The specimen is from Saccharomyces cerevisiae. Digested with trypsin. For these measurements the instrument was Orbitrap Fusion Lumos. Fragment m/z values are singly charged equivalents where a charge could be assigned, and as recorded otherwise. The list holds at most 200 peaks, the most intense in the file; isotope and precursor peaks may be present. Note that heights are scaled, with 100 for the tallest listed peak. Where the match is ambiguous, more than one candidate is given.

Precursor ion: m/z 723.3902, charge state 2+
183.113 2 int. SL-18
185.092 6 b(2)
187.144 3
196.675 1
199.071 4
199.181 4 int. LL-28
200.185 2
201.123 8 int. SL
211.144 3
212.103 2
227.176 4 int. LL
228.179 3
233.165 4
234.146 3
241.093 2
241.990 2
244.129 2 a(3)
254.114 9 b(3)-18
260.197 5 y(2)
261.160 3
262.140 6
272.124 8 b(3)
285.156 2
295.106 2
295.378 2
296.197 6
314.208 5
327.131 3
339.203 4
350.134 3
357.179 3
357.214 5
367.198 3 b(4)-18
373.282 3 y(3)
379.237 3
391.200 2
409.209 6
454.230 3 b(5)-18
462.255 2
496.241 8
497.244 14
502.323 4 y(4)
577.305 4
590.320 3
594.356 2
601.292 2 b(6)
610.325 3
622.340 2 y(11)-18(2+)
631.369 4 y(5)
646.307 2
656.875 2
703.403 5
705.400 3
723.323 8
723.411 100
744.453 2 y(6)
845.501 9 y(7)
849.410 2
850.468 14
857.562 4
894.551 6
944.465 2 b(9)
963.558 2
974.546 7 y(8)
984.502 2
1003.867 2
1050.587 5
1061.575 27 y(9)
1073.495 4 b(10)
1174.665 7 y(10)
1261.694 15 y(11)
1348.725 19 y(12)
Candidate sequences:
* PSSLSETIEELLK	99%
Theoretical neutral mass: 1444.7661 Da | Protein's organism: Saccharomyces cerevisiae | Observed mass: 1444.766 Da | Residues whose order the peaks leave open: L12-K13